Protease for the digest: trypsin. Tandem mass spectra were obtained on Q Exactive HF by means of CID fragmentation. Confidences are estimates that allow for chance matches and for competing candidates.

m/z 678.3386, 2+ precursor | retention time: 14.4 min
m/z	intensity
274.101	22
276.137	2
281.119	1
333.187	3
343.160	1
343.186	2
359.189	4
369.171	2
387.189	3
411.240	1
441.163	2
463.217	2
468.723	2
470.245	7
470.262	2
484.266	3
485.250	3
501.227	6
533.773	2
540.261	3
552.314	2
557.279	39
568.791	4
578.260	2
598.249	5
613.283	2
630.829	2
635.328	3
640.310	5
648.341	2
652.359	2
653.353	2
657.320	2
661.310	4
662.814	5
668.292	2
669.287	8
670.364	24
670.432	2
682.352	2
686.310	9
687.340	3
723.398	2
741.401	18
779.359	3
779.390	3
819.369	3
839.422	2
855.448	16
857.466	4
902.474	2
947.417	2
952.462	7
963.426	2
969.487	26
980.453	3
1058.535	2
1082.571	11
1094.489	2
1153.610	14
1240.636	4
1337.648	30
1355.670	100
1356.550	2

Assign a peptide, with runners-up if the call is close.
1. SDALNNAISHTGR, 99%

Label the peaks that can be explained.
b3 at 274.101 | y3 at 333.187 | b4-H2O at 369.171 | b4 at 387.189 | y4 at 470.245 | y9(2+) at 485.250 | b5 at 501.227 | y5-NH3 at 540.261 | y5 at 557.279 | y11-NH3(2+) at 568.791 | b6-NH3 at 598.249 | y6-H2O at 652.359 | b7-H2O at 668.292 | b7-NH3 at 669.287 | y6 at 670.364 | b7 at 686.310 | y7-H2O at 723.398 | y7 at 741.401 | y8 at 855.448 | y9-NH3 at 952.462 | y9 at 969.487 | y10 at 1082.571 | y11 at 1153.610 | parent at 1355.670

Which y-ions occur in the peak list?
y3, y4, y5, y6, y7, y8, y9, y10 and y11.

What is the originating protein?
Sorting nexin-33 (Snx33, Q4VAA7), residues 436 to 448.